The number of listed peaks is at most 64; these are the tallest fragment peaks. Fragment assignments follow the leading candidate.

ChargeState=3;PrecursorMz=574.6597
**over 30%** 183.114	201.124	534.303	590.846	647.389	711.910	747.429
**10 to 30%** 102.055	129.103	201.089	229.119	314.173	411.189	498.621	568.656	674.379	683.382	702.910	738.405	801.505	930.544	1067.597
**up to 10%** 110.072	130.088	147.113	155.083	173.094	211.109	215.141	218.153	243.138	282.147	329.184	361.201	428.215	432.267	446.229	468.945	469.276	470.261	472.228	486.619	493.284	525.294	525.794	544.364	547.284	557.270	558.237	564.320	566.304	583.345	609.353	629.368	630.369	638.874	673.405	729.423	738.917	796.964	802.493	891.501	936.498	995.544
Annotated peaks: 147.113 = y1, 544.364 = y4, 673.405 = y5, 801.505 = y6, 930.544 = y7, 1067.597 = y8, 534.303 = y8(2+), 590.846 = y9(2+), 647.389 = y10(2+), 711.910 = y11(2+), 747.429 = y12(2+), 498.621 = y12(3+), 796.964 = y13(2+), 229.119 = b2, 525.294 = b9(2+), 129.103 = y1-H2O, 130.088 = y1-NH3, 525.794 = y8-NH3(2+), 638.874 = y10-NH3(2+), 702.910 = y11-H2O(2+), 738.917 = y12-NH3(2+), 211.109 = b2-H2O, 282.147 = b3-H2O, 411.189 = b4-H2O, 102.055 = a1, 201.124 = a2, 568.656 = precursor-H2O(3+), 173.094 = int. AE-CO, 201.089 = int. AE, 314.173 = int. AEL, 110.072 = imm. H
Rank 1: EVAELLHEKERLQK
Posterior probability: 99%
Matched intensity: 72%
Backbone bonds with an ion: 11 of 13
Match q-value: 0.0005
Precursor neutral mass: 1720.957 Da

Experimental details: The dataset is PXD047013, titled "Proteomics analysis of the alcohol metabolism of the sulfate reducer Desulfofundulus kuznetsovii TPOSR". This sample is of Desulfofundulus sp. TPOSR origin. Sample conditions: strain: TPOSR (DSM 110707); genome: GCF_011393055.1; material: cells; treatment: methanol (20 mM) as electron donor; time: mid-exponential phase. The peptides come from proteins digested with trypsin. The instrument was Orbitrap Exploris 480, and the fragmentation method was HCD.